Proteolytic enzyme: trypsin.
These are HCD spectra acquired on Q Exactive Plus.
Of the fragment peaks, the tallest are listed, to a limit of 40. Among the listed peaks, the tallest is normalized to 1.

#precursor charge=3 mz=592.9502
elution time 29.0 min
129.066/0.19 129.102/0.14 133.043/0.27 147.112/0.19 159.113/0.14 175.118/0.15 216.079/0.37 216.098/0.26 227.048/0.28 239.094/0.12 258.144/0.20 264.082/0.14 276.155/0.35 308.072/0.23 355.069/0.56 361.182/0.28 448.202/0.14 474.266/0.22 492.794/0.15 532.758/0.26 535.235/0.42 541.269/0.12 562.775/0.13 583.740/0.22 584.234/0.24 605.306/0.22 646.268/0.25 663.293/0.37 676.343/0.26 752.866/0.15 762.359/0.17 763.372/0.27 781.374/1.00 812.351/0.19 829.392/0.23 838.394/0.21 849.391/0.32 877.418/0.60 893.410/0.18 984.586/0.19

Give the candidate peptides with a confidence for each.
TNGGVRDEVSVQSGDEK (99%)

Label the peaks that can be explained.
129.10 y1-H2O; 147.11 y1; 216.10 b2; 258.14 y2-H2O; 276.16 y2; 448.20 y4; 535.24 y5; 646.27 y6-NH3; 663.29 y6; 752.87 y14++; 762.36 y7; 781.37 y15++; 812.35 b8-NH3; 838.39 y16++; 849.39 y8